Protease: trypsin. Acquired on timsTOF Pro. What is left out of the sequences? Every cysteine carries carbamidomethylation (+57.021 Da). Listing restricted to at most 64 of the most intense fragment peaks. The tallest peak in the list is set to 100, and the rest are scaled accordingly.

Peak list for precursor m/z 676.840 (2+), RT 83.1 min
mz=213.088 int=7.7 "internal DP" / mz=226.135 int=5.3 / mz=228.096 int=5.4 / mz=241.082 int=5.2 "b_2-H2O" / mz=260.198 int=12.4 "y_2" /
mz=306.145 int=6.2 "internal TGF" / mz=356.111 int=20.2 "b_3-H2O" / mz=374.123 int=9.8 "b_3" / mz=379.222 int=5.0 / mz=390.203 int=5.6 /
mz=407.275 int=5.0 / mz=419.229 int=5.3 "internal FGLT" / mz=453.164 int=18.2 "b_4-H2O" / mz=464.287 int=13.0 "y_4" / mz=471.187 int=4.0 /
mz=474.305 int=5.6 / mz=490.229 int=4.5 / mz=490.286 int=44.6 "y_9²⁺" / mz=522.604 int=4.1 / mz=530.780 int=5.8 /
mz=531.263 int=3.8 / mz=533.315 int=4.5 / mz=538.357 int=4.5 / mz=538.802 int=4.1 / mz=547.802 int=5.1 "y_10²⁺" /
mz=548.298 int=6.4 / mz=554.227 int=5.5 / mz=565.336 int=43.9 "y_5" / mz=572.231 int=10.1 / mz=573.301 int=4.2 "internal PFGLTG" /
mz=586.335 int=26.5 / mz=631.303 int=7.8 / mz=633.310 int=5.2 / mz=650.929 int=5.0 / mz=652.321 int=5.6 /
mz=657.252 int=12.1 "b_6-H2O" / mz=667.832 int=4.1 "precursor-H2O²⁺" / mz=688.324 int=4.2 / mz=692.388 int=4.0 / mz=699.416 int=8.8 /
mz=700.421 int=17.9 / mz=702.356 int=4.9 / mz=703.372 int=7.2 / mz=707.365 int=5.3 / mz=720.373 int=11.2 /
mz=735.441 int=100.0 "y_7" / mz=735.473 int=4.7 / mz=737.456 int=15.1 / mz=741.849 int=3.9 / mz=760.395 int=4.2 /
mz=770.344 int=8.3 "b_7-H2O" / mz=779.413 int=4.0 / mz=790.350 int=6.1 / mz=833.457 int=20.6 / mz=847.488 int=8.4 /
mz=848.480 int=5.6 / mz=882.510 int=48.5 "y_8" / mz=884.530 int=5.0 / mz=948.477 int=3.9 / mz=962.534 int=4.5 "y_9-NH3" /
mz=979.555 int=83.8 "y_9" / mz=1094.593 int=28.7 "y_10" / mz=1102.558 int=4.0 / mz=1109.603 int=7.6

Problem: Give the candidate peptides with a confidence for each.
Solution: EEDPFGLTGFLK
Match confidence: 99%

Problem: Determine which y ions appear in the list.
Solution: y2, y4, y5, y7, y8, y9 and y10.

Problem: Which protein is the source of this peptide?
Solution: SKI-interacting protein SKIP SNW domain-containing protein (EDS130_LOCUS2197, A0A813PEP3, Adineta ricciae), residues 486 to 497 (other genes whose proteins hold it: 2).